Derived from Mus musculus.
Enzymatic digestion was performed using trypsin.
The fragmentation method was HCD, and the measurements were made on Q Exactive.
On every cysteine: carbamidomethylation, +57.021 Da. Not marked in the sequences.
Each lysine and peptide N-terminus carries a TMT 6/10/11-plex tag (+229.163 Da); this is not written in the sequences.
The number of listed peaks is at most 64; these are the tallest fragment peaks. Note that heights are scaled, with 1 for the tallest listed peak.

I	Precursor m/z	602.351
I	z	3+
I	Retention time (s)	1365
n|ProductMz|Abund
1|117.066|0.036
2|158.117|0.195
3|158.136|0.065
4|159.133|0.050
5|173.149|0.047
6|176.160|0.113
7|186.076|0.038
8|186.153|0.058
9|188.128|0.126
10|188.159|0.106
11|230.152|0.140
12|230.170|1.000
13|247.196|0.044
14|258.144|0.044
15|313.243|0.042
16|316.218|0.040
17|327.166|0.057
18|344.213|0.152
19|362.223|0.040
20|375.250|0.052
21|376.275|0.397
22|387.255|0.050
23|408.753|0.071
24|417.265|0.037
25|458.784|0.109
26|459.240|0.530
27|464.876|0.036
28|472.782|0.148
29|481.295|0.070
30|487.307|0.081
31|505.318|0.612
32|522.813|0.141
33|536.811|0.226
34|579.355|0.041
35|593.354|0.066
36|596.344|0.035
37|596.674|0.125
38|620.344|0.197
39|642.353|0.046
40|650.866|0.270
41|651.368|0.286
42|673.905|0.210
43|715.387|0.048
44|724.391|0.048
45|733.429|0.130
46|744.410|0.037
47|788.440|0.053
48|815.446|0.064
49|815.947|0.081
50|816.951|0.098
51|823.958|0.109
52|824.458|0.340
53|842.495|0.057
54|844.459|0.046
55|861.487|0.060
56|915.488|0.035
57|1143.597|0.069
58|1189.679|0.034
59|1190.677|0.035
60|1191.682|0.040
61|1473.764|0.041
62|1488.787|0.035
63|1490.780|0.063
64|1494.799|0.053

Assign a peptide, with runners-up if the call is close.
NDKQQLDEK
Confidence in the match: 99%
Alternatives: none

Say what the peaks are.
230.170  cleaved tag
316.218  a1
344.213  b1
376.275  y1
408.753  b3²⁺
459.240  b2
472.782  b4²⁺
487.307  y2-H2O
505.318  y2
536.811  b5²⁺
593.354  b6²⁺
596.344  parent-H2O³⁺
596.674  parent-NH3³⁺
620.344  y3
642.353  b7-NH3²⁺
650.866  b7²⁺
651.368  b7²⁺+i
673.905  y7²⁺
715.387  b8²⁺
733.429  y4
844.459  y5-NH3
861.487  y5